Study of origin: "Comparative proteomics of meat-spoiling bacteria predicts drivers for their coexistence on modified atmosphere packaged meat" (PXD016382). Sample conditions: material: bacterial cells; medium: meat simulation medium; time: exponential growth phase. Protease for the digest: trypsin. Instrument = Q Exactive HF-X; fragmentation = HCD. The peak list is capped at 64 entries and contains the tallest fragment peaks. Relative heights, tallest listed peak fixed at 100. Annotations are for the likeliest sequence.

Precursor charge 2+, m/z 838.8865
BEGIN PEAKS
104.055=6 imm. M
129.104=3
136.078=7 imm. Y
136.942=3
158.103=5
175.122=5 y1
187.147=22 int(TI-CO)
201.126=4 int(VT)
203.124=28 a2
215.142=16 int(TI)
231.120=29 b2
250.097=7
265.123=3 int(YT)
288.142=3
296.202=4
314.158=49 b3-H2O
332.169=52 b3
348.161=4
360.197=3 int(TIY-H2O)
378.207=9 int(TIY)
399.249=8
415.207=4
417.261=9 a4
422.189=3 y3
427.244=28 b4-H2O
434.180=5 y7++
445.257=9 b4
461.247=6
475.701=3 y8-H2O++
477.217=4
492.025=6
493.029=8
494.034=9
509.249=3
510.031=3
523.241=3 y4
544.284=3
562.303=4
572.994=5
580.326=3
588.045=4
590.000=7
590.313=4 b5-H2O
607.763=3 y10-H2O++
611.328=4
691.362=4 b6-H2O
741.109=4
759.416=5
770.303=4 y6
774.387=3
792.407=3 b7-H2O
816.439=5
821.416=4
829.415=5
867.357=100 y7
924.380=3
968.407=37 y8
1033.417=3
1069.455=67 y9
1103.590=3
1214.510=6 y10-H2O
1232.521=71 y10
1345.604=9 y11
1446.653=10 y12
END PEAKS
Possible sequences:
* MVTIYTTPSC[Carbamidomethyl]TSC[Carbamidomethyl]R (near certain, 99%)
Formula: C68H113N19O24S3
Monoisotopic mass: 1675.7368 Da
Error: +12.9 ppm
Matched intensity: 80%
Bond coverage: 10 of 13
Species: Brochothrix thermosphacta
Order not shown by the fragments: M1-V2, S9-C10, S12-C13